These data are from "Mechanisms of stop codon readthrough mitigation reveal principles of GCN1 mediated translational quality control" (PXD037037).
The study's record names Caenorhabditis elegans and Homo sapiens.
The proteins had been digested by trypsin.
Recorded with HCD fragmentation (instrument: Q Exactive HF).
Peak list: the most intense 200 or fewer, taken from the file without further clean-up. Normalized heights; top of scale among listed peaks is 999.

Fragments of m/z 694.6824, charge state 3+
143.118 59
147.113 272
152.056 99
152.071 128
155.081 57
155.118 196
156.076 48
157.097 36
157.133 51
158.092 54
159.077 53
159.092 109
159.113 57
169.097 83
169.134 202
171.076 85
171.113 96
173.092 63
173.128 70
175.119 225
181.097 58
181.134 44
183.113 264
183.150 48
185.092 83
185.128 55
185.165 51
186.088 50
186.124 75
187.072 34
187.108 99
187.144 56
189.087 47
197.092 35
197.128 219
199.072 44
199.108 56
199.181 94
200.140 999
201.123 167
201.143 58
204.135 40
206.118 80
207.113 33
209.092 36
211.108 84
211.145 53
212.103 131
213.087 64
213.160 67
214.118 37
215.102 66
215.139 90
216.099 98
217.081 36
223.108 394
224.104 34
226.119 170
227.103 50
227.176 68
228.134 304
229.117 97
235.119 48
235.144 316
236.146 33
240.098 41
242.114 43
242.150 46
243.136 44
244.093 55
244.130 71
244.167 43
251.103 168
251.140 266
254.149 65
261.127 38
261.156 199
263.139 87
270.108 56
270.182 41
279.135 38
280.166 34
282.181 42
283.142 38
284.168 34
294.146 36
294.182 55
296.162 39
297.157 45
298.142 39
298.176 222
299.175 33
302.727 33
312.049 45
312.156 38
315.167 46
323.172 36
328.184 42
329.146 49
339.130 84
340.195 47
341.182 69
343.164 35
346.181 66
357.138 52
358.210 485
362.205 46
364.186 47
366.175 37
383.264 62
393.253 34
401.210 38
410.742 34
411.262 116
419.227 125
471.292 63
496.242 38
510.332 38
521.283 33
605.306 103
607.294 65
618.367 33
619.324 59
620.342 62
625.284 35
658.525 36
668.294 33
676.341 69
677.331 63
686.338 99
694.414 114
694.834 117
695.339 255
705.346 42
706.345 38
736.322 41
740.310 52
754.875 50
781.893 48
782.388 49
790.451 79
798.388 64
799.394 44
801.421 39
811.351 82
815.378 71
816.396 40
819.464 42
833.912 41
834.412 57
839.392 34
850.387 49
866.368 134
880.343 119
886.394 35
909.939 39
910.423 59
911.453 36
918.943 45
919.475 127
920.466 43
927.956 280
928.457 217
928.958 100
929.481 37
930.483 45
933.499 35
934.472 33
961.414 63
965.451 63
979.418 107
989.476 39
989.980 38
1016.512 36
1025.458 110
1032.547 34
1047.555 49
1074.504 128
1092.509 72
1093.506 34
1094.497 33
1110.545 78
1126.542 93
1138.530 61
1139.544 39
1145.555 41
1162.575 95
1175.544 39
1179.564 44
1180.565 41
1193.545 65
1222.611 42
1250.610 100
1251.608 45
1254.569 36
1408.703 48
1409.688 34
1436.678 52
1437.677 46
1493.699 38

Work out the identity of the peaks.
147.11 = y1 | 261.16 = y2 | 362.21 = y3 | 419.23 = y4 | 605.31 = y5 | 676.34 = y6 | 839.39 = y7 | 619.32 = y10(2+) | 1409.69 = y12 | 705.35 = y12(2+) | 754.88 = y13(2+) | 798.39 = y14(2+) | 833.91 = y15(2+) | 927.96 = y17(2+) | 228.13 = b2 | 315.17 = b3 | 911.45 = b17(2+) | 244.13 = y2-17 | 173.09 = y3-17(2+) | 401.21 = y4-18 | 294.15 = y5-18(2+) | 934.47 = y8-18 | 918.94 = y17-18(2+) | 211.11 = b2-17 | 297.16 = b3-18 | 298.14 = b3-17 | 200.14 = a2 | 159.09 = imm. W | 201.14 = a2 M+1 | 834.41 = y15(2+) M+1 | 928.46 = y17(2+) M+1 | 928.96 = y17(2+) M+2

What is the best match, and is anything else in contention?
1) NISTASVGDRELYAWGTNK (confidence 99%)

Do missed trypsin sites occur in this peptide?
Missed after R10; count 1.

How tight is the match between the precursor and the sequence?
Since the calculated m/z is 694.6799, the error works out to +3.6 ppm.